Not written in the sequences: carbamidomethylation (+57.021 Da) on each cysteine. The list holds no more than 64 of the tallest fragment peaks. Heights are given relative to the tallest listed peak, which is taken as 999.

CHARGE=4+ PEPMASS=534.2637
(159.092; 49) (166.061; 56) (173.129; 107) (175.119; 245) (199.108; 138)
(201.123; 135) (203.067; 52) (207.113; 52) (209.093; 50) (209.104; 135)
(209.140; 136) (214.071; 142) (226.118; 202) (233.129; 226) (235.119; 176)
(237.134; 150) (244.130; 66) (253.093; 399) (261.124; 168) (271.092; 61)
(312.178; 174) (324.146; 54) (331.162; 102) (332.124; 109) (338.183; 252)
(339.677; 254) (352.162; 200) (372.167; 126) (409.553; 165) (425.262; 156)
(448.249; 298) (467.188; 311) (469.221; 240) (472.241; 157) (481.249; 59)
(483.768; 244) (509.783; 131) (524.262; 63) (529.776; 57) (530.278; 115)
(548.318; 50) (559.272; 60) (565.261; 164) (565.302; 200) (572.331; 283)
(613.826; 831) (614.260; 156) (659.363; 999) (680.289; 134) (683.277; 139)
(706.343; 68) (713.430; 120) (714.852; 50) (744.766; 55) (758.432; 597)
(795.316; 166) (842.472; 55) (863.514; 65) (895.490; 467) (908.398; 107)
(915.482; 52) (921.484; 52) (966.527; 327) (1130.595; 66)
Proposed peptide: LDKDSFSDPYAHVSFLHR
Conf.: near certain, 99%
Alternatives: n/a
PTMs: none | Molecular formula: C97H140N26O29 | Error: -1.1 ppm | Cleavages seen: 13 of 17 | From protein: Myoferlin (Myof, Q69ZN7) | Location: 1141-1158
Peak assignments: y1 = 175.119 | a2 = 201.123 | int(DS) = 203.067 | int(AH) = 209.104 | int(HV-CO) = 209.140 | int(PY-CO) = 233.129 | int(HV) = 237.134 | int(DK) = 244.130 | int(PY) = 261.124 | y2 = 312.178 | int(KDS) = 331.162 | int(YAH) = 372.167 | y10^3 = 409.553 | y3 = 425.262 | y7^2 = 448.249 | int(PYAH) = 469.221 | b4 = 472.241 | y8^2 = 483.768 | b5 = 559.272 | y9^2 = 565.302 | y4 = 572.331 | y10^2 = 613.826 | y5 = 659.363 | b6 = 706.343 | y12^2 = 714.852 | y6 = 758.432 | y7 = 895.490 | b8 = 908.398 | y8 = 966.527

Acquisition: Enzyme field: none; sample not digested. These spectra were measured on Q Exactive.